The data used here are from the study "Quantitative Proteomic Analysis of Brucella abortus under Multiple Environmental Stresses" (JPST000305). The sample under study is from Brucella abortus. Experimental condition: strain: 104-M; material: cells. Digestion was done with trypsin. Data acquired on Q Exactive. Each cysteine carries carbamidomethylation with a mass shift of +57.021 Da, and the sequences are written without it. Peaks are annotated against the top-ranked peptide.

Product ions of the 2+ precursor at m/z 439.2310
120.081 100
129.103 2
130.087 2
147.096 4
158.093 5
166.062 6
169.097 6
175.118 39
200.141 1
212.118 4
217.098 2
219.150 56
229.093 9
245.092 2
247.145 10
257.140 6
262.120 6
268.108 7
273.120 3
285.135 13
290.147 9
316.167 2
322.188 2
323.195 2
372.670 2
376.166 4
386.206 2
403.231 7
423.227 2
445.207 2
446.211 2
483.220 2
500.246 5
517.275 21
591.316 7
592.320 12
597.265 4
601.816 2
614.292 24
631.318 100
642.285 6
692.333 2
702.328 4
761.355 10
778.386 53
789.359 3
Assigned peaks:
| m/z | ion |
|---|---|
| 120.081 | imm F |
| 158.093 | y1-NH3 |
| 175.118 | y1 |
| 219.150 | a2 |
| 229.093 | internal NN |
| 247.145 | b2 |
| 262.120 | internal FN |
| 273.120 | y2-NH3 |
| 290.147 | y2 |
| 386.206 | y3-NH3 |
| 403.231 | y3 |
| 500.246 | y4-NH3 |
| 517.275 | y4 |
| 614.292 | y5-NH3 |
| 631.318 | y5 |
| 761.355 | y6-NH3 |
| 778.386 | y6 |
Top candidate: VFNNIDR, very strong
Explained intensity: 80% | Cleavages seen: 6 of 6 | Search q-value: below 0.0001 | Protein match: Acetyl-CoA hydrolase/transferase family protein (BruAb1_1062, Q57D74) | Protein positions: 321-327 | Protein's organism: Brucella abortus | Residues the ladder does not order: none